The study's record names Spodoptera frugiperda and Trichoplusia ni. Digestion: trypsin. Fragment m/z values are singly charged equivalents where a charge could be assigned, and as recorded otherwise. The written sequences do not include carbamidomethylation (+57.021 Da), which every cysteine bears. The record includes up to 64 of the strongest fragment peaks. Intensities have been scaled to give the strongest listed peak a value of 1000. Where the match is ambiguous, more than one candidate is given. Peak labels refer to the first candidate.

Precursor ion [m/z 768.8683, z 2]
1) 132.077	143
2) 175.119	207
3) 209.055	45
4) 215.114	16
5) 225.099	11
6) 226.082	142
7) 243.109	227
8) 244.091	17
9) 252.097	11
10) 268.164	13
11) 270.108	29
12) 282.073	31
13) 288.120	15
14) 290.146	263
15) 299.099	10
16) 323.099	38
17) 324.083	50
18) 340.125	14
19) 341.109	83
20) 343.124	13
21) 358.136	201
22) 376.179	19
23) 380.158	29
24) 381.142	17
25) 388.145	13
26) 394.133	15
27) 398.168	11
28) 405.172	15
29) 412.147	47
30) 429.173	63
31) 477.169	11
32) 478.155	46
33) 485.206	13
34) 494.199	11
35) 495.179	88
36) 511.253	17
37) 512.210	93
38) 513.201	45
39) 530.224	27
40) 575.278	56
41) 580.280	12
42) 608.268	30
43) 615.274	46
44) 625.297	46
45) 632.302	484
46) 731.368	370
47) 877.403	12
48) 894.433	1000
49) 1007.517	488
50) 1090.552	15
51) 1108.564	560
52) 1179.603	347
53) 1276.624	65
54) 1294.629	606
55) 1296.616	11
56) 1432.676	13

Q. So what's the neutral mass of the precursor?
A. 1535.722 Da = 2 × (m/z − 1.00728).

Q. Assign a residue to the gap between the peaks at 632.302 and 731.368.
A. The spacing of 99.066 matches valine (V), whose residue mass is 99.068.

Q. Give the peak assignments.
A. 175.119 -> y1 | 215.114 -> a2 | 225.099 -> b2-H2O | 226.082 -> b2-NH3 | 243.109 -> b2 | 244.091 -> int. QD | 270.108 -> int. DAT-H2O | 288.120 -> int. DAT | 290.146 -> y2 | 340.125 -> b3-H2O | 341.109 -> b3-NH3 | 358.136 -> b3 | 388.145 -> y3-NH3 | 405.172 -> y3 | 412.147 -> b4-NH3 | 429.173 -> b4 | 512.210 -> b5-H2O | 530.224 -> b5 | 575.278 -> y5 | 615.274 -> y6-NH3 | 625.297 -> b6-H2O | 632.302 -> y6 | 731.368 -> y7 | 877.403 -> y8-NH3 | 894.433 -> y8 | 1007.517 -> y9 | 1090.552 -> y10-H2O | 1108.564 -> y10 | 1179.603 -> y11 | 1276.624 -> y12-H2O | 1294.629 -> y12

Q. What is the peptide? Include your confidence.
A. NQDATIYVGGLDDR
Assignment confidence: almost certain, 99%

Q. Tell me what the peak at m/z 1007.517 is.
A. You are looking at y9 at m/z 1007.517, which corresponds to the last 9 residues (IYVGGLDDR), charge 1+.

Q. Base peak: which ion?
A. m/z 894.433: y8, the last 8 residues (YVGGLDDR), charge 1+.

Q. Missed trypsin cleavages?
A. Missed sites: 0.